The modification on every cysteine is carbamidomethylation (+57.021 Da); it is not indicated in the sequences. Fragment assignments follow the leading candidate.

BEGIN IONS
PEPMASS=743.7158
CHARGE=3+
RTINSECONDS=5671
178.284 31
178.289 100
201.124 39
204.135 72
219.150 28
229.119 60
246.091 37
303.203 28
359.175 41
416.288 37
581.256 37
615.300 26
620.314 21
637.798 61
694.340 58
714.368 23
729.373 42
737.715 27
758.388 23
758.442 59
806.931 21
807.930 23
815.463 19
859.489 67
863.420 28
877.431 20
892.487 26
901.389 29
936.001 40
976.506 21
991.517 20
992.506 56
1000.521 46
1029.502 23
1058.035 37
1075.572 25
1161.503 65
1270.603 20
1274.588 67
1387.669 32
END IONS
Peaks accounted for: y2 +GK at 204.135, y3 +V at 303.203, y4 +L at 416.288, y8 at 758.442, y9 +T at 859.489, y13^2 at 620.314, y15^2 +YI at 758.388, b2 +LD at 229.119, b6 at 615.300, b7 +V at 714.368, b8 +Y at 877.431, y20-NH3^2 at 992.506, a2 at 201.124, prec-H2O^3 at 737.715
Hits:
  LDESGIVYIGAEVTGGDILVGK and an aluminium ion in place of three protons (+23.958 Da), position not fixed by the fragments (0.40)

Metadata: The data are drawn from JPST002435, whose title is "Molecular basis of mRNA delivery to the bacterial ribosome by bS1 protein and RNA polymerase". Taxon: Escherichia coli. The sample: fraction: peptide SEC fraction 8. The peptides result from digestion with trypsin. Spectra were recorded on Orbitrap Fusion Lumos using HCD fragmentation.